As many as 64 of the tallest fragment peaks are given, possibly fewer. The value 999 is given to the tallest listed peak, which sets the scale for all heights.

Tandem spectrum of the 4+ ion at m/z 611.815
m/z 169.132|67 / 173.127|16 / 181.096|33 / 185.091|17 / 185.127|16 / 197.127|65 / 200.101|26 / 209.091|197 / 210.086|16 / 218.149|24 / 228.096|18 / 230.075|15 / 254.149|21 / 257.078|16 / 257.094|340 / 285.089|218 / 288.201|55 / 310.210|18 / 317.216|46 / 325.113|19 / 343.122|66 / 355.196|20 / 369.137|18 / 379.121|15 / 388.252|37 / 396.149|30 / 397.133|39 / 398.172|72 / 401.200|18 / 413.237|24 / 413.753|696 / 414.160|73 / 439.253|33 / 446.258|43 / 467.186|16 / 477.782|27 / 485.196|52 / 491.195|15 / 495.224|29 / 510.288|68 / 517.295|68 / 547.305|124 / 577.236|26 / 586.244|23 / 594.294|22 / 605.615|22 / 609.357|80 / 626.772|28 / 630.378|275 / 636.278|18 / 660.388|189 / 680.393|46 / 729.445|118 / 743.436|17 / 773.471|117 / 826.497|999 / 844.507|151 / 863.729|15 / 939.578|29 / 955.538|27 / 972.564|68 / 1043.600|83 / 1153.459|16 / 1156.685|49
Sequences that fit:
1. [+42.0106]-ANDAAGDGTTTATVLAQAIITEGLK (leaning)
Observed mass: 2443.231 Da
Labelled peaks: y8-H2O 826.497; y8-H2O++ 413.753; y6 660.388; y8 844.507; y5 547.305; y7 773.471; y10 1043.600; b4 414.160; y9 972.564; b3 343.122; b5 485.196; y11 1156.685; y3 317.216; y4 446.258; b4-NH3 397.133; b4-H2O 396.149; y9-H2O++ 477.782; y9-NH3 955.538; a2 200.101; b3-H2O 325.113; internal-ITEG 401.200; b2 228.096; internal-LA 185.127; b2-H2O 210.086; b5-H2O 467.186; internal-ND 230.075

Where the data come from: The peptides result from digestion with trypsin. Instrument = Orbitrap Fusion Lumos; fragmentation = HCD.